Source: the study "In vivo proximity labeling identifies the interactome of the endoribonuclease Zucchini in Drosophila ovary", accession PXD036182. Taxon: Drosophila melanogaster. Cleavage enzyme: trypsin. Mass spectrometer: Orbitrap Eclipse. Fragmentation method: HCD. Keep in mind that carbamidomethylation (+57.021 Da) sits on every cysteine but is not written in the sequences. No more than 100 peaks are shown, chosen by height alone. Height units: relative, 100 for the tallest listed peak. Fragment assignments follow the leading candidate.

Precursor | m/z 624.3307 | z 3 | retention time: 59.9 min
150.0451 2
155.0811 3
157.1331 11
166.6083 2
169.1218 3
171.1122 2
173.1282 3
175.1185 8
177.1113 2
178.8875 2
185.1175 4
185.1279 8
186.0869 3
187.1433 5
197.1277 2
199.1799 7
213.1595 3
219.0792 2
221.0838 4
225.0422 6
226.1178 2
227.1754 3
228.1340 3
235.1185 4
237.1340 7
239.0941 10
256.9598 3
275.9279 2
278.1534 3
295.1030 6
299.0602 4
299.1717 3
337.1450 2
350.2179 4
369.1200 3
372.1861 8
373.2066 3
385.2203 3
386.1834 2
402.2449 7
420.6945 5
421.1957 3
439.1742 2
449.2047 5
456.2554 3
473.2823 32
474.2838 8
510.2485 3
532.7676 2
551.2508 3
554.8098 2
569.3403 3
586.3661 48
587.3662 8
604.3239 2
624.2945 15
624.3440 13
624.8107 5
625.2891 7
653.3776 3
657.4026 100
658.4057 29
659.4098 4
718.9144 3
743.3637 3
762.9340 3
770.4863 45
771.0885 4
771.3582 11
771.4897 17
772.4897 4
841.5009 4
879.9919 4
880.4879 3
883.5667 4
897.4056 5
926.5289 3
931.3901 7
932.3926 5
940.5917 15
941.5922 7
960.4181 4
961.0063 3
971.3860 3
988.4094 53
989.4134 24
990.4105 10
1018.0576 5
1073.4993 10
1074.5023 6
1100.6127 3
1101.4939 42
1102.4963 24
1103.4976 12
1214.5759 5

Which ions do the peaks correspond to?
m/z 175.1185: y1 +R
m/z 402.2449: y3 +NL
m/z 473.2823: y4 +A
m/z 586.3661: y5 +I
m/z 657.4026: y6 +A
m/z 770.4863: y7 +I
m/z 883.5667: y8 +L
m/z 940.5917: y9 +G
m/z 1100.6127: y10 +C
m/z 237.1340: b2 +VH
m/z 350.2179: b3 +I
m/z 510.2485: b4 +C
m/z 771.3582: b6 +NF
m/z 386.1834: b6++
m/z 931.3901: b7 +C
m/z 988.4094: b8 +G
m/z 1101.4939: b9 +L
m/z 551.2508: b9++
m/z 1214.5759: b10 +I
m/z 385.2203: y3-NH3
m/z 456.2554: y4-NH3
m/z 569.3403: y5-NH3
m/z 166.6083: b3-H2O++
m/z 971.3860: b8-NH3
m/z 743.3637: a6
m/z 960.4181: a8
m/z 1073.4993: a9
m/z 157.1331: internal IA-CO
m/z 171.1122: internal GL
m/z 185.1279: internal IA
m/z 186.0869: internal AN
m/z 199.1799: internal LI-CO
m/z 227.1754: internal LI
m/z 228.1340: internal NL
m/z 299.1717: internal IAN
m/z 474.2838: y4 13C
m/z 587.3662: y5 13C
m/z 658.4057: y6 13C
m/z 659.4098: y6 13C2
m/z 771.4897: y7 13C
m/z 772.4897: y7 13C2
m/z 932.3926: b7 13C
m/z 941.5922: y9 13C
m/z 989.4134: b8 13C
m/z 990.4105: b8 13C2
m/z 1074.5023: a9 13C
m/z 1102.4963: b9 13C
m/z 1103.4976: b9 13C2

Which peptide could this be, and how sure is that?
#1 VHICNFCGLIAIANLR (0.99)

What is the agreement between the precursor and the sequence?
We calculate m/z 624.3308, so the error is -0.2 ppm.

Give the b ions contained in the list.
b2, b3, b4, b6, b7, b8, b9 and b10.

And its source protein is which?
DNA-directed RNA polymerase II subunit RPB2 (Polr2B, P08266), residues 1118 to 1133.